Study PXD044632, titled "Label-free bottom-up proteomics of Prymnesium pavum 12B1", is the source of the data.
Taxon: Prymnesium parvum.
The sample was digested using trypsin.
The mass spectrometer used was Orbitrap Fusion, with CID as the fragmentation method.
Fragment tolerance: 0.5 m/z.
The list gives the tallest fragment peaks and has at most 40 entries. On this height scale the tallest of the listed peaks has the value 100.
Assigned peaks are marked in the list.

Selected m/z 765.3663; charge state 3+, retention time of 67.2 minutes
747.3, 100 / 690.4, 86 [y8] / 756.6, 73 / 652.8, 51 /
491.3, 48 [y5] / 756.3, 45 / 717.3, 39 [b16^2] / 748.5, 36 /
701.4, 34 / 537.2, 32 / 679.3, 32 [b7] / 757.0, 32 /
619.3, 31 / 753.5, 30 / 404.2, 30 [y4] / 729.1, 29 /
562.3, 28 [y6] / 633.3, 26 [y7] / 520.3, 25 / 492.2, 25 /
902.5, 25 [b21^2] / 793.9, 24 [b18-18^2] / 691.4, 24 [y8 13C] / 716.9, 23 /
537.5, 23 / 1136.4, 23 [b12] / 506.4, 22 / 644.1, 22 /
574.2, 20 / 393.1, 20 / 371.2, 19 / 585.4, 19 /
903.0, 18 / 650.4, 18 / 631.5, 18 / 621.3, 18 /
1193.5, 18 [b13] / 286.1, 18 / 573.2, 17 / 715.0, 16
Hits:
  LEGPPGQGGDDIGPAATAGAASSAAR, fairly confident, 90%
Elemental formula: C94H152N30O37
Matched intensity: 33%
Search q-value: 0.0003
From protein: STEEP1 domain-containing protein (AB1Y20_002276, A0AB34JAM5)
Location: 240-265
Measured neutral mass: 2293.077 Da
Order not shown by the fragments: L1-Q7, G8-I12, P14-A16, T17-A18, S23-R26